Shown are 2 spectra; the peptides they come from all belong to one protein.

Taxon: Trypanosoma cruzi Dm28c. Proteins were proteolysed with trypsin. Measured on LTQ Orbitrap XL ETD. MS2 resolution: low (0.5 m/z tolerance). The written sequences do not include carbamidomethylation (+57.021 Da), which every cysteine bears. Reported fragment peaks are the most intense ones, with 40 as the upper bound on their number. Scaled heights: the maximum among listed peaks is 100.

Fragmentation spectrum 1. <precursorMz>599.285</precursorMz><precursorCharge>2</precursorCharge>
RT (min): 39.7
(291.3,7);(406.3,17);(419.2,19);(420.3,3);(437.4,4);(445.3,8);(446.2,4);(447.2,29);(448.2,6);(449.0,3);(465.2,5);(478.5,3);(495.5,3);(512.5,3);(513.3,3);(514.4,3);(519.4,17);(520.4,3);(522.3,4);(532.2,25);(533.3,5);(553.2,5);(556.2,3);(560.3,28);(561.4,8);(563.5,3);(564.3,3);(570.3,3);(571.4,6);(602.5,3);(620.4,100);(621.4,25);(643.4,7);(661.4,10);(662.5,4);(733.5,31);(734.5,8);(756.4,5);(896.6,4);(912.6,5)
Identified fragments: 291.3 [y3], 406.3 [y4], 519.4 [y5], 620.4 [y6], 733.5 [y7], 896.6 [y8], 465.2 [b4], 602.5 [y6-H2O], 447.2 [b4-H2O], 560.3 [b5-H2O], 661.4 [b6-H2O], 520.4 [y5 13C], 561.4 [b5-H2O 13C], 621.4 [y6 13C], 662.5 [b6-H2O 13C], 734.5 [y7 13C]
Putative peptide: EGDYITLDGSK
Probability correct: 0.99

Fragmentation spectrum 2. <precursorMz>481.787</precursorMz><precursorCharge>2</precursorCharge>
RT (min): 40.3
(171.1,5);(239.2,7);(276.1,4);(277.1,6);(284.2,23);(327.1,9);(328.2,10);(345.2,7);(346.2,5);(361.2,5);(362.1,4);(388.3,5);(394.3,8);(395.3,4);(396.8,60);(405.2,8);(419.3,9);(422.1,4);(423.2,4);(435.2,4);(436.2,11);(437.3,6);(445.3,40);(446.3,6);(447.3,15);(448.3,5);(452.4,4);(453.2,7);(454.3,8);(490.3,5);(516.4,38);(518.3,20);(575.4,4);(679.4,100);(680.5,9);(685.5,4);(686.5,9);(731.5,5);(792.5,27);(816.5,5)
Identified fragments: 388.3 [y3], 445.3 [y4], 516.4 [y5], 679.4 [y6], 792.5 [y7], 396.8 [y7 2+], 171.1 [b2], 284.2 [b3], 447.3 [b4], 518.3 [b5], 575.4 [b6], 816.5 [b8], 685.5 [b7-H2O], 686.5 [b7-NH3], 419.3 [a4], 446.3 [y4 13C], 448.3 [b4 13C], 680.5 [y6 13C]
Putative peptide: GLIYAGQLK
Probability correct: 0.99

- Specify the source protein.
  pyruvate, phosphate dikinase (TCDM_00696, V5BBD4).

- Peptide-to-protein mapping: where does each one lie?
  EGDYITLDGSK (518-528), GLIYAGQLK (529-537).

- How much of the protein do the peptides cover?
  Sequence coverage is 3% (20 of 794 residues).